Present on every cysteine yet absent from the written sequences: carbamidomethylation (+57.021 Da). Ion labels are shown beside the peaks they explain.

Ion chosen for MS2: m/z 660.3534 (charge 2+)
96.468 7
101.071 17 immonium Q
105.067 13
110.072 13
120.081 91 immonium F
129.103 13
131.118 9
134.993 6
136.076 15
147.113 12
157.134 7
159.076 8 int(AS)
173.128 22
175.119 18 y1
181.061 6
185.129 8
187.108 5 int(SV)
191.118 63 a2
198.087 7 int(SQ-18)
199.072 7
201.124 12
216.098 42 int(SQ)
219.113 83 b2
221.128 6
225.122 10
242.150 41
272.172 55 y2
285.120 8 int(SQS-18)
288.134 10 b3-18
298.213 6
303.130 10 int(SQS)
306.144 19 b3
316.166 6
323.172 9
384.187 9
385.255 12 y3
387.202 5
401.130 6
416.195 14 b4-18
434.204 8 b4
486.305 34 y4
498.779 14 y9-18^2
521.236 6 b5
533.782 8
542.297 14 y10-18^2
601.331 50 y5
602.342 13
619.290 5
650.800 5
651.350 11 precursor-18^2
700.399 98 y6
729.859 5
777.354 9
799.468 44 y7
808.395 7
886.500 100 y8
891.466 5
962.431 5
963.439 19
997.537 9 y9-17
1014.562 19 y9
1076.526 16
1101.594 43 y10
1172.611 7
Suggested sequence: FASQSVVDTIPR
Reliability: 99%
Molecular formula: C58H94N16O19; Theoretical neutral mass: 1318.6881 Da; Mass error: +3.1 ppm; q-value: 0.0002; From protein: Nid-1 (WBGene00091438, A0A2A6C9R9); Measured neutral mass: 1318.692 Da; Residues whose order the peaks leave open: F1-A2

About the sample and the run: The study covers Caenorhabditis briggsae and Pristionchus pacificus. Gravid adult lysate immunoprecipitation; short SDS-PAGE run, in-gel trypsin digestion, StageTip desalting; nano-LC C18 94 min gradient on Q Exactive Plus, top 10 data-dependent acquisition, label-free quantification with MaxQuant. Recorded for this sample: material: whole animals (gravid adults); genotype: wild type; treatment: IgG control (rabbit IgG); time: adult; extract: immunoprecipitation. Proteins were cut into peptides with trypsin. Data were collected with HCD fragmentation on Q Exactive Plus.